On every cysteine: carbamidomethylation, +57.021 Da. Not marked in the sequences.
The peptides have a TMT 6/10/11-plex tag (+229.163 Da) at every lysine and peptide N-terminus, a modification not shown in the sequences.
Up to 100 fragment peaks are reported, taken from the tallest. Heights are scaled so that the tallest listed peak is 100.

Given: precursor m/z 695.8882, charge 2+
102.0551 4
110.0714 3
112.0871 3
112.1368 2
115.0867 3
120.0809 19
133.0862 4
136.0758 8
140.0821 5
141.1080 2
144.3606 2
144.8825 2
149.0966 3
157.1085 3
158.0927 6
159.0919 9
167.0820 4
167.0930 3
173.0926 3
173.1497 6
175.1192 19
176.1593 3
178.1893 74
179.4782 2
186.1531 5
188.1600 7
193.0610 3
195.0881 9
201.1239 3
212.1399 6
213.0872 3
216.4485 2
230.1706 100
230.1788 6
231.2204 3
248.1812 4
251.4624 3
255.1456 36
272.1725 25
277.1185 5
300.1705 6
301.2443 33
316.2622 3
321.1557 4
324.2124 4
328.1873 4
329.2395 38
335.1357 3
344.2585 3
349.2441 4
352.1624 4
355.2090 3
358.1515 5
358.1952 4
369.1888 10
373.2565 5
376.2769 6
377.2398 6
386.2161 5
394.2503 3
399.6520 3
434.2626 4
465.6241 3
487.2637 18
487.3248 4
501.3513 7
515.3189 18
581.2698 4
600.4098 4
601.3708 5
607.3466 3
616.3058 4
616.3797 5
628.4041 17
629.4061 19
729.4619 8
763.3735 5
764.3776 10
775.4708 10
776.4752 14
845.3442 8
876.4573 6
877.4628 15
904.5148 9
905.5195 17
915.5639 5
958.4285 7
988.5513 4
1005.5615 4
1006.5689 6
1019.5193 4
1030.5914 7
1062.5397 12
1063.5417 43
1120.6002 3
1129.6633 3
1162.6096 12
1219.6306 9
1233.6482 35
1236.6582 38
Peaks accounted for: imm. E at 102.0551, imm. R-NH3 at 112.0871, imm. F at 120.0809, y1-H2O at 157.1085, y1-NH3 at 158.0927, imm. W at 159.0919, y1 at 175.1192, tag ion at 230.1706, y2-NH3 at 255.1456, y2 at 272.1725, a1 at 301.2443, b1 at 329.2395, y3-NH3 at 369.1888, y3 at 386.2161, y4 at 487.2637, a2 at 487.3248, b2 at 515.3189, a3 at 600.4098, y5 at 616.3058, b3 at 628.4041, y6 at 763.3735, b4 at 775.4708, y7 at 876.4573, b5 at 904.5148, b6 at 1005.5615, y8 at 1062.5397
Sequence: VWLFETNPR [99%]
Modifications: only the fixed ones | Molecular formula: C63[13C]4H100N15[15N]O16 | Calculated mass: 1389.7608 Da | Precursor mass error: +0.8 ppm | Matched intensity: 43% | Backbone bonds with an ion: 8 of 8 | Protein: Lysophospholipid acyltransferase 5 (LPCAT3, Q6P1A2) | Location: 321-329 | Species: Homo sapiens | Stretches of unproven order: none

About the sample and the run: organism=Homo sapiens. For digestion, trypsin was used. Fragmentation was carried out by HCD, with Q Exactive as the instrument.